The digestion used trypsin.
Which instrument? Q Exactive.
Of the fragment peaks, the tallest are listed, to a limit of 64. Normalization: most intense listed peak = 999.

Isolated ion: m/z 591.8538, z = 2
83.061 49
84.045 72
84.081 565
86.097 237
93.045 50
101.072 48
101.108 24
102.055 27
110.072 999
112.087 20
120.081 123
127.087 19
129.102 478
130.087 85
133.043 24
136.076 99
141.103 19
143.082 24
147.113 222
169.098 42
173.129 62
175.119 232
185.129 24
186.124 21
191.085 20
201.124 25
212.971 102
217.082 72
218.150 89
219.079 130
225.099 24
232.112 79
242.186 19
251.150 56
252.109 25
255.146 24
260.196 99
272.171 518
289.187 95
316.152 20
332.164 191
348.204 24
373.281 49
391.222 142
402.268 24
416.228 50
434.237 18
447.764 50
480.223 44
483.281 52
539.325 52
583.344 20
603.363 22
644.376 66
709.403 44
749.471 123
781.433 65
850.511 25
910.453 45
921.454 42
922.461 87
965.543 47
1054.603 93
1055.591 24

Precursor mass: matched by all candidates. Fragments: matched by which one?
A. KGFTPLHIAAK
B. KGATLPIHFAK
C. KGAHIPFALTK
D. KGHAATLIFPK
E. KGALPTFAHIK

Best fit: A
Series b and y, matched ions: 16 for A, 6 for B, 3 for C, 3 for D and 4 for E.

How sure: firm
Fragment assignments:
m/z 147.113: y1+
m/z 218.150: y2+
m/z 289.187: y3+
m/z 402.268: y4+
m/z 539.325: y5+
m/z 749.471: y7+
m/z 850.511: y8+
m/z 1054.603: y10+
m/z 186.124: b2+
m/z 434.237: b4+
m/z 644.376: b6+
m/z 781.433: b7+
m/z 391.222: b7++
m/z 447.764: b8++
m/z 965.543: b9+
m/z 483.281: b9++
m/z 129.102: y1-H2O+
m/z 130.087: y1-NH3+
m/z 201.124: y2-NH3+
m/z 169.098: b2-NH3+
m/z 416.228: b4-H2O+
m/z 101.108: a1+
m/z 583.344: parent-NH3++
m/z 143.082: internal-AA
m/z 185.129: internal-IA
m/z 251.150: internal-LH
m/z 348.204: internal-PLH
m/z 603.363: internal-PLHIAA
m/z 84.081: imm K-NH3
m/z 86.097: imm L/I
m/z 110.072: imm H
m/z 120.081: imm F